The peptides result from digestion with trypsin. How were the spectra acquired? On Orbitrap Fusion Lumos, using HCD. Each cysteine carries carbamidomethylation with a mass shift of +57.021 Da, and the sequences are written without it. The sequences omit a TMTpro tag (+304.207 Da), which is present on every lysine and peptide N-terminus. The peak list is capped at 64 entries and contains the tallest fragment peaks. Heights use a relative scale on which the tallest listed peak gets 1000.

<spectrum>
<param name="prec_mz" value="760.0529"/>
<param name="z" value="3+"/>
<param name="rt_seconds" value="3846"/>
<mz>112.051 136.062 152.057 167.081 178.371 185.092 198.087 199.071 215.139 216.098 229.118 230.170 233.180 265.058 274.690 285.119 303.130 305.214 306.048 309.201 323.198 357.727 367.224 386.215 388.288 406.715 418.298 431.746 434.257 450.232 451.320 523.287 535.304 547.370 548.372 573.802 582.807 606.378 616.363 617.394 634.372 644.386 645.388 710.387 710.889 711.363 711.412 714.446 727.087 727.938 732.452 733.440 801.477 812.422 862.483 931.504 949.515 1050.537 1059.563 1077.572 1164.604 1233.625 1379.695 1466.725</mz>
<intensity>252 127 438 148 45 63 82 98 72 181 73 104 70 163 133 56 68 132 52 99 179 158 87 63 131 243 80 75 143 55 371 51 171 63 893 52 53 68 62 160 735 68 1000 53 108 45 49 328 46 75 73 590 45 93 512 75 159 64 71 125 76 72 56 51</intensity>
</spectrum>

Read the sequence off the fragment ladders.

The neutral mass of the precursor (m/z 760.0529, 3+) is 2277.137 Da.

y series from the C-terminal end, starting value H2O + H+ (19.018):
y1 451.320: +432.302 = K(+304.21)
y2 548.372: +97.052 = P
y(n) 812.422: +264.050 = residues left unassigned
Last y ion to whole peptide (MH+): 1465.72 = residues left unassigned

We read the b series from the N-terminus, starting from a proton (1.007):
b1 434.257: +433.250 = E with the terminal +304.21
b2 535.304: +101.047 = T
b3 634.372: +99.068 = V
b4 733.440: +99.068 = V
b5 862.483: +129.043 = E
b6 949.515: +87.032 = S
b7 1077.572: +128.057 = Q
b8 1164.604: +87.032 = S
b10 1379.695: +215.091 = possibly N + T, or Q + S
b11 1466.725: +87.030 = S

Together the steps give ETVVESQS(215.091 Da)S(264.050 Da)PK, with each open stretch written as its mass.

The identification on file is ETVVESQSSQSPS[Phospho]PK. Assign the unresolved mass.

215.091 Da is SQ, whose residues add up to 215.091.
264.050 Da is PS[Phospho], whose residues add up to 264.051.
Whole peptide: calculated 2277.139 Da, measured 2277.137.

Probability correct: 99%
Annotated peaks: 167.081 (internal SP-H2O) | 185.092 (internal SP) | 198.087 (internal SQ-H2O) | 216.098 (internal SQ) | 229.118 (internal VE) | 265.058 (internal PS[Phospho]) | 274.690 (y2²⁺) | 285.119 (internal SQS-H2O) | 303.130 (internal SQS) | 305.214 (tag ion) | 309.201 (y3-H3PO4²⁺) | 357.727 (y4-H3PO4²⁺) | 406.715 (y4²⁺) | 434.257 (b1) | 450.232 (y5²⁺) | 451.320 (y1) | 535.304 (b2) | 548.372 (y2) | 606.378 (a3) | 616.363 (b3-H2O) | 617.394 (y3-H3PO4) | 634.372 (b3) | 714.446 (y4-H3PO4) | 733.440 (b4) | 801.477 (y5-H3PO4) | 812.422 (y4) | 862.483 (b5) | 931.504 (b6-H2O) | 949.515 (b6) | 1059.563 (b7-H2O) | 1077.572 (b7) | 1164.604 (b8) | 1233.625 (b9-H2O) | 1379.695 (b10) | 1466.725 (b11)